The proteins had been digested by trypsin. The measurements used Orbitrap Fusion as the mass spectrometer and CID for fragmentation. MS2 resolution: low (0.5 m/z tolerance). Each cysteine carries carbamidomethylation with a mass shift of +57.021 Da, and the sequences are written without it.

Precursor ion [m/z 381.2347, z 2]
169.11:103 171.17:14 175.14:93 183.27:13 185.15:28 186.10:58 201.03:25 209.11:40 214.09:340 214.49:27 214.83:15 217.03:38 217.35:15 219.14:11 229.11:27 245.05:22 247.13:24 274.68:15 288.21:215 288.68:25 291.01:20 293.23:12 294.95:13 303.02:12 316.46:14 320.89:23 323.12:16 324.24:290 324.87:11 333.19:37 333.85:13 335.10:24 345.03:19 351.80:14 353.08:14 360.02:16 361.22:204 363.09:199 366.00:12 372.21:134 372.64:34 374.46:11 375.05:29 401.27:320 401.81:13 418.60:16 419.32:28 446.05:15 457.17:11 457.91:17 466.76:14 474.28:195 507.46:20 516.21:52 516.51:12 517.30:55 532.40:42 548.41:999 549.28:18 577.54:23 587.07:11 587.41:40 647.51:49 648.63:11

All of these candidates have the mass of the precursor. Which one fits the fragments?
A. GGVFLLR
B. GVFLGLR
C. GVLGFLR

The answer is A, GGVFLLR.

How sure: 0.99
Explained peaks: 175.14 [y1], 288.21 [y2], 401.27 [y3], 548.41 [y4], 647.51 [y5], 324.24 [y5++], 214.09 [b3], 361.22 [b4], 474.28 [b5], 587.41 [b6], 186.10 [a3], 333.19 [a4], 372.21 [precursor-H2O++], 549.28 [y4 M+1], 648.63 [y5 M+1]